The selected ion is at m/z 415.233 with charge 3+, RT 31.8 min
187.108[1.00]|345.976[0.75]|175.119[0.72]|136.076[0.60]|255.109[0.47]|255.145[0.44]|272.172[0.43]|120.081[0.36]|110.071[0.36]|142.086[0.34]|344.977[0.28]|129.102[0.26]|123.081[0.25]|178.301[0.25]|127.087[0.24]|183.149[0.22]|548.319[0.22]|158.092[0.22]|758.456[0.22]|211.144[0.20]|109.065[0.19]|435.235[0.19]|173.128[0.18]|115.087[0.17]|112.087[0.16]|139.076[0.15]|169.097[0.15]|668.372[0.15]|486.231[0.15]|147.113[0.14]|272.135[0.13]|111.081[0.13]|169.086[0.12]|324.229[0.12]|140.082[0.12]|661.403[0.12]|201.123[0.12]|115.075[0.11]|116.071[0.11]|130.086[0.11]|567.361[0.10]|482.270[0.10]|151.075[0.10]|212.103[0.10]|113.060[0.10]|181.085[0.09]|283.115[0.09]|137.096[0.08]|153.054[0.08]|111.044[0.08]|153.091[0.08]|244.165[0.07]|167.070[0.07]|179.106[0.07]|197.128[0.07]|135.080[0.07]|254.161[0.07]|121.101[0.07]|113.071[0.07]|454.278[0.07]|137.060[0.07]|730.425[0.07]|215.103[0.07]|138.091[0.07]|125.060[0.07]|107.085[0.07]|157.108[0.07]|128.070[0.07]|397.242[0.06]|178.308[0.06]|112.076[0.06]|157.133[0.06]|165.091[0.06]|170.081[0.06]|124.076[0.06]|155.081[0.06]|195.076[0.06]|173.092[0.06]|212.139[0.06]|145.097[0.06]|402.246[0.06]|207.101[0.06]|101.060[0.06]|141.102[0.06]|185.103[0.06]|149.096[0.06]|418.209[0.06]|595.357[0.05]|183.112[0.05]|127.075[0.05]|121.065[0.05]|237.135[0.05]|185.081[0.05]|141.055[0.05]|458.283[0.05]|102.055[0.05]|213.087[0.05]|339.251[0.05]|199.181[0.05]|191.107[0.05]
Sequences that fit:
#1 DVDRPLLYPR: 99%
PTMs: none | Chemical formula: C56H90N16O16 | Intensity explained: 34% | Bonds covered: 7 of 9 | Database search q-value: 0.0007 | Organism: Scylla paramamosain | Order taken from the database: D1-V2, D3-R4
Annotated peaks: 175.119 -> y1 +R, 272.172 -> y2 +P, 435.235 -> y3 +Y, 548.319 -> y4 +L, 661.403 -> y5 +L, 758.456 -> y6 +P, 215.103 -> b2 +DV, 486.231 -> b4 +DR, 157.108 -> y1-H2O, 158.092 -> y1-NH3, 254.161 -> y2-H2O, 255.145 -> y2-NH3, 418.209 -> y3-NH3, 187.108 -> a2, 324.229 -> internal PLL, 482.270 -> internal DRPL, 112.087 -> imm R-NH3, 136.076 -> imm Y

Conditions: Sample from Scylla paramamosain. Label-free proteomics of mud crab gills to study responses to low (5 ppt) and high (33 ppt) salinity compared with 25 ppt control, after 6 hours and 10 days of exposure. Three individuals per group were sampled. Digestion enzyme: trypsin. MS instrument: Orbitrap Fusion Lumos | fragmentation: HCD.